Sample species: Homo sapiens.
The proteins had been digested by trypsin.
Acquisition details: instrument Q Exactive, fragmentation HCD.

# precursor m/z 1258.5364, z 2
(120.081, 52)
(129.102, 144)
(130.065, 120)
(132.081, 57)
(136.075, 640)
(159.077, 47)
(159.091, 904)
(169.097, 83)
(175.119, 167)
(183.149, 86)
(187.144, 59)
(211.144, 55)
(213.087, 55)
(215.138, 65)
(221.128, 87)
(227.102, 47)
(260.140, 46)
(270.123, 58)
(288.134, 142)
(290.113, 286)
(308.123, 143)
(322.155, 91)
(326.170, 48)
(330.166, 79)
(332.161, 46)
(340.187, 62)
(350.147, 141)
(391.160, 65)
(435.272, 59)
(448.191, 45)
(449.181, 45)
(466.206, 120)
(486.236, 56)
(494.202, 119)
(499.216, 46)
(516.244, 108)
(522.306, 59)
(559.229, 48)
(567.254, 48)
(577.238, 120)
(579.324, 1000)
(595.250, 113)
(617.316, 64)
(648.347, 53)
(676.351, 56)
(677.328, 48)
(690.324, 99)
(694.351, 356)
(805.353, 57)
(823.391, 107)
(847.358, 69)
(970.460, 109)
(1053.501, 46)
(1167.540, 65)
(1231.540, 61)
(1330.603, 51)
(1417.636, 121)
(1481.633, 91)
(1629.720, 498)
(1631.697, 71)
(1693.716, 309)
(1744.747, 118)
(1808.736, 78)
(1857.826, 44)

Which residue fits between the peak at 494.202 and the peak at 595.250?
The gap comes to 101.048. The residue that fits is threonine (T), residue mass 101.048.

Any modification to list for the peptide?
Yes, specifically oxidation on M13 and deamidation on N16.

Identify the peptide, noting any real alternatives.
GSYWTLDPDSYNM[Oxidation]FEN[Deamidated]GSFLR
How sure: 99%

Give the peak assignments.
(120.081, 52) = F immonium
(129.102, 144) = ?
(130.065, 120) = ?
(132.081, 57) = ?
(136.075, 640) = Y immonium
(159.077, 47) = ?
(159.091, 904) = W immonium
(169.097, 83) = ?
(175.119, 167) = y1
(183.149, 86) = ?
(187.144, 59) = internal TL-CO
(211.144, 55) = ?
(213.087, 55) = internal DP
(215.138, 65) = internal TL
(221.128, 87) = ?
(227.102, 47) = ?
(260.140, 46) = internal WT-CO
(270.123, 58) = internal WT-H2O
(288.134, 142) = internal WT
(290.113, 286) = b3-H2O
(308.123, 143) = b3
(322.155, 91) = internal YW-CO
(326.170, 48) = internal LDP
(330.166, 79) = internal TLD
(332.161, 46) = ?
(340.187, 62) = ?
(350.147, 141) = internal YW
(391.160, 65) = ?
(435.272, 59) = y3
(448.191, 45) = ?
(449.181, 45) = ?
(466.206, 120) = a4
(486.236, 56) = ?
(494.202, 119) = b4
(499.216, 46) = ?
(516.244, 108) = internal WTLD
(522.306, 59) = y4
(559.229, 48) = ?
(567.254, 48) = a5
(577.238, 120) = b5-H2O
(579.324, 1000) = y5
(595.250, 113) = b5
(617.316, 64) = ?
(648.347, 53) = ?
(676.351, 56) = ?
(677.328, 48) = y6-NH3
(690.324, 99) = b6-H2O
(694.351, 356) = y6
(805.353, 57) = b7-H2O
(823.391, 107) = y7
(847.358, 69) = y14++
(970.460, 109) = y8
(1053.501, 46) = y9-CH4SO
(1167.540, 65) = y10-CH4SO
(1231.540, 61) = y10
(1330.603, 51) = y11-CH4SO
(1417.636, 121) = y12-CH4SO
(1481.633, 91) = y12
(1629.720, 498) = y14-CH4SO
(1631.697, 71) = ?
(1693.716, 309) = ?
(1744.747, 118) = y15-CH4SO
(1808.736, 78) = y15
(1857.826, 44) = y16-CH4SO

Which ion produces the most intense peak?
Ion: y5. m/z: 579.324. Corresponds to the last 5 residues (GSFLR), charge 1+.

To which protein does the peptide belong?
Forkhead box protein C1 (FOXC1, Q12948), residues 149 to 169 (not unique: other genes encoding it, 1).

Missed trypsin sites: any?
It has none.

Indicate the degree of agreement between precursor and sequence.
m/z calculated: 1258.5392. Resulting error: -2.2 ppm.